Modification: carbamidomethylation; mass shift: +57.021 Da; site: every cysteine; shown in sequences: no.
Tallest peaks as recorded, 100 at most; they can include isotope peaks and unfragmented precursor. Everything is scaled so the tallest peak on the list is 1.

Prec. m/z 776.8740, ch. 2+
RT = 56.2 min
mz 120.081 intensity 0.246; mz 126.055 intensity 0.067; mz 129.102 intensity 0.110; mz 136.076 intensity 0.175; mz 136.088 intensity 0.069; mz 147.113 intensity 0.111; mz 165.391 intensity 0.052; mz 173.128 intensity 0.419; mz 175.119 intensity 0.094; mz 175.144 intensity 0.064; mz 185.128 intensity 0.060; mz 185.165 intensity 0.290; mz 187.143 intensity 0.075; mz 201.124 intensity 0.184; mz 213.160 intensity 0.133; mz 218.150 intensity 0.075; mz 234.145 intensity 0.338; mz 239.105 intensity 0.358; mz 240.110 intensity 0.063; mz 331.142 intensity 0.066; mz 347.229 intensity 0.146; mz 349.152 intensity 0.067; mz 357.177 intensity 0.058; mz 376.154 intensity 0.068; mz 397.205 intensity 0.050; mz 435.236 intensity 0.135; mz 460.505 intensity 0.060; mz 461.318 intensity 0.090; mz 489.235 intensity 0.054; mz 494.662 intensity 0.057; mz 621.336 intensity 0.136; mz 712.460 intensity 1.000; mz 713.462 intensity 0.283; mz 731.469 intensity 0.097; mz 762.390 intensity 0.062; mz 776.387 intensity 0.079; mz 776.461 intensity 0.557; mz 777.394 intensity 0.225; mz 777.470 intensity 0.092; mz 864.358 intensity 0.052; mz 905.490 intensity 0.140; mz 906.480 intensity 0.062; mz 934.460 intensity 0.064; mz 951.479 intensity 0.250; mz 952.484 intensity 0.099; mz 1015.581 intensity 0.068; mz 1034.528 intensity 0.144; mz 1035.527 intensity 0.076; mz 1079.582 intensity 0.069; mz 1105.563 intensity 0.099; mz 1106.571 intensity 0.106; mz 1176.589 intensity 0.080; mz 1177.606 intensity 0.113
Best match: DGGFAAEQGVSVPYR - 99%
Modified residues: none
Elemental formula: C68H101N19O23
Calculated mass: 1551.7318 Da
Backbone bonds with an ion: 7 of 14
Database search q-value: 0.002
Source protein: Receptor tyrosine-protein kinase erbB-4 (ERBB4, Q15303)
Species: Homo sapiens
Order not shown by the fragments: D1-F4, Q8-V10, S11-V12, P13-Y14
Ions assigned:
| m/z | ion |
|---|---|
| 120.081 | imm. F |
| 136.076 | imm. Y |
| 175.119 | y1 |
| 435.236 | y3 |
| 621.336 | y5 |
| 905.490 | y8 |
| 1034.528 | y9 |
| 1035.527 | y9+i |
| 1105.563 | y10 |
| 1106.571 | y10+i |
| 1176.589 | y11 |

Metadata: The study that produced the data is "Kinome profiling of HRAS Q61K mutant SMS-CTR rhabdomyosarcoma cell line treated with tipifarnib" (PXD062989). Biological source: Homo sapiens. Sample conditions: strain: SMS-CTR; material: rhabdomyosarcoma cell line; genotype: HRAS Q61K mutant; extract: multiplexed kinase inhibitor bead enrichment. Enzyme used for proteolysis: trypsin. For these measurements the instrument was Q Exactive HF and fragmentation was done by HCD.